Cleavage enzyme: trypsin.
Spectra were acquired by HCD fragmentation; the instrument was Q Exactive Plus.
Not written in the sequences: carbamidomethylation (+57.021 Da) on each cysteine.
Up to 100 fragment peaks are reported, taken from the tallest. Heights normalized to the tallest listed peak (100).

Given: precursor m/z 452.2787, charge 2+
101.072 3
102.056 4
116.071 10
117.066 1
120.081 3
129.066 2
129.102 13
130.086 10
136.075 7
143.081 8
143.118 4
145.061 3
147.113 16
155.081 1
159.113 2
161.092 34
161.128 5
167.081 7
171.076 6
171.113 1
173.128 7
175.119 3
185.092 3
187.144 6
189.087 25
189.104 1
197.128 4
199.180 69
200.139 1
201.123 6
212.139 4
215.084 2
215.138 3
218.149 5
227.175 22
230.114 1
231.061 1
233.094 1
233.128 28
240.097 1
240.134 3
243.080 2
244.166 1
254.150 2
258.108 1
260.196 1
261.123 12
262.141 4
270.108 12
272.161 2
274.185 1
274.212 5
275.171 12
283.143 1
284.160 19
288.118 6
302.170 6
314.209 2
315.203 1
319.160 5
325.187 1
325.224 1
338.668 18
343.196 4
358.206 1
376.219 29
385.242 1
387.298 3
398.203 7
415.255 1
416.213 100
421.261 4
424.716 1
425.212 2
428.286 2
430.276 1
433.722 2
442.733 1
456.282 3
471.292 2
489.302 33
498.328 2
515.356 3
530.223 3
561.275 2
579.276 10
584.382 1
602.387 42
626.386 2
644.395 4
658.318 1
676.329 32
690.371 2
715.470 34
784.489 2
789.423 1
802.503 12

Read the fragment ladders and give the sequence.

Precursor at m/z 452.2787 and 2+, hence neutral mass 902.543 Da.

With water plus a proton (19.018) as the starting point, the y ladder from the C-terminus reads:
y1 147.113: +128.095 = K
y2 218.149: +71.036 = A
y3 275.171: +57.022 = G
y4 376.219: +101.048 = T
y5 489.302: +113.083 = L/I
y6 602.387: +113.085 = L/I
y7 715.470: +113.083 = L/I
y8 802.503: +87.033 = S
Intact peptide (MH+) less the final y ion: 101.05 = T

b series, read from the N-terminus, beginning at a proton (1.007):
b2 189.087: +188.080 = a gap (could be G + M, or S + T, in either order)
b3 302.170: +113.083 = L/I
b4 415.255: +113.085 = L/I

Peptide matched to the spectrum: TSLLITGAK, computed mass 902.544 Da. Note that the steps do not separate L from I.

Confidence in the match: 0.99
Peak assignments:
129.10,y1-H2O
130.09,y1-NH3
147.11,y1
161.09,a2
171.08,b2-H2O
189.09,b2
200.14,y2-H2O
201.12,y2-NH3
218.15,y2
230.11,int TGA
254.15,int ITG-H2O
272.16,int ITG
275.17,y3
284.16,b3-H2O
302.17,b3
314.21,int SLL
343.20,int ITGA
358.21,y4-H2O
376.22,y4
385.24,int LITG
415.26,b4
471.29,y5-H2O
489.30,y5
602.39,y6
715.47,y7
784.49,y8-H2O
802.50,y8